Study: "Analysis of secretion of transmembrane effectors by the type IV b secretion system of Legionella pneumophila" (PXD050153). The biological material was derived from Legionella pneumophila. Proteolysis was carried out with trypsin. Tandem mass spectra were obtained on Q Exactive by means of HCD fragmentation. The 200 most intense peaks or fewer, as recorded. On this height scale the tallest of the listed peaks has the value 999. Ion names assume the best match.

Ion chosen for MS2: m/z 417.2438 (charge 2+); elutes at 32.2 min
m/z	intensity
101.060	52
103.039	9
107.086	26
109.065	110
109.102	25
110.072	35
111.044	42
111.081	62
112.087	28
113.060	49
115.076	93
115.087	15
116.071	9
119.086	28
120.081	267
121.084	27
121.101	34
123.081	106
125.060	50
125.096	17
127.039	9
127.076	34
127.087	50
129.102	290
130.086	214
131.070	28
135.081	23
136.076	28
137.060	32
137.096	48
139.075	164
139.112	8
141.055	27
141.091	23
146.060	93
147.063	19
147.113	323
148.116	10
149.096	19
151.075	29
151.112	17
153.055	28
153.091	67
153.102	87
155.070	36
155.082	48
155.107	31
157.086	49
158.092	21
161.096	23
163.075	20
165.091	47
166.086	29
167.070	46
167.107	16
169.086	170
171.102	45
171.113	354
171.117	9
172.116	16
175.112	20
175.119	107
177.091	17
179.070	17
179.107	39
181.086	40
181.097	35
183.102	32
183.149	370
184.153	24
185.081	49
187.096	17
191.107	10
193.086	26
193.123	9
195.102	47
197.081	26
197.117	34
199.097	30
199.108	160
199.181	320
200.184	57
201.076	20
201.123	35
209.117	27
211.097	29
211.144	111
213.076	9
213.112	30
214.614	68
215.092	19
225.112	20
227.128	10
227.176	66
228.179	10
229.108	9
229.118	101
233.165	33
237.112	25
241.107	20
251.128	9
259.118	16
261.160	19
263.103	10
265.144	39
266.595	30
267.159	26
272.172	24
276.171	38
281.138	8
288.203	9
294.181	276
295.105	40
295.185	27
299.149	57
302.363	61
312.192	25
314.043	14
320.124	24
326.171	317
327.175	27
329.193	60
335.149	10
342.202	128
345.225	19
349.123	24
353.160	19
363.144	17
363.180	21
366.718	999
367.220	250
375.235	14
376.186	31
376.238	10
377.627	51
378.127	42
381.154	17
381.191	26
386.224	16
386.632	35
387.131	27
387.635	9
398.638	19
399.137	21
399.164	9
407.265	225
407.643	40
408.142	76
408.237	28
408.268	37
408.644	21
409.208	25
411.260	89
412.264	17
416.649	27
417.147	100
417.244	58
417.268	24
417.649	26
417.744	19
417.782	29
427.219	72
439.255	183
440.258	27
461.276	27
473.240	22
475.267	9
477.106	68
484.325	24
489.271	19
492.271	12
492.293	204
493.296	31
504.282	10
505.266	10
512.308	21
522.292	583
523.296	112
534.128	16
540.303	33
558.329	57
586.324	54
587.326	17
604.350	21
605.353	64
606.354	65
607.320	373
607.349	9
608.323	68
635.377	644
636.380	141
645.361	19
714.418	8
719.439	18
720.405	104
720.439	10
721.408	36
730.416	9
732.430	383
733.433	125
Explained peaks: 147.113: y1 +K; 294.181: y2 +F; 407.265: y3 +L; 522.292: y4 +D; 635.377: y5 +I; 732.430: y6 +P; 366.718: y6^2+; 199.108: b2 +TP; 312.192: b3 +I; 427.219: b4 +D; 540.303: b5 +L; 129.102: y1-18; 130.086: y1-17; 276.171: y2-18; 504.282: y4-18; 505.266: y4-17; 714.418: y6-18; 181.097: b2-18; 409.208: b4-18; 171.113: a2; 512.308: a5; 408.237: p-18^2+; 417.244: p^2+; 183.149: internal PI-28; 201.123: internal ID-28; 211.144: internal PI; 229.118: internal ID; 233.165: internal LF-28; 261.160: internal LF; 326.171: internal PID; 342.202: internal IDL; 376.186: internal DLF; 439.255: internal PIDL; 489.271: internal IDLF; 586.324: internal PIDLF; 120.081: Imm-F; 121.084: Imm-F isotope; 148.116: y1 isotope; 172.116: a2 isotope; 184.153: internal PI-28 isotope; 295.185: y2 isotope; 327.175: internal PID isotope; 367.220: y6^2+ isotope; 417.744: p^2+ isotope; 440.258: internal PIDL isotope; 523.296: y4 isotope; 587.326: internal PIDLF isotope; 636.380: y5 isotope; 733.433: y6 isotope
Proposed peptide: TPIDLFK (99%)
PTMs: none | Monoisotopic mass: 832.4695 Da | Error: +4.3 ppm | Bond coverage: 6 of 6 | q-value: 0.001 | Neutral mass: 832.473 Da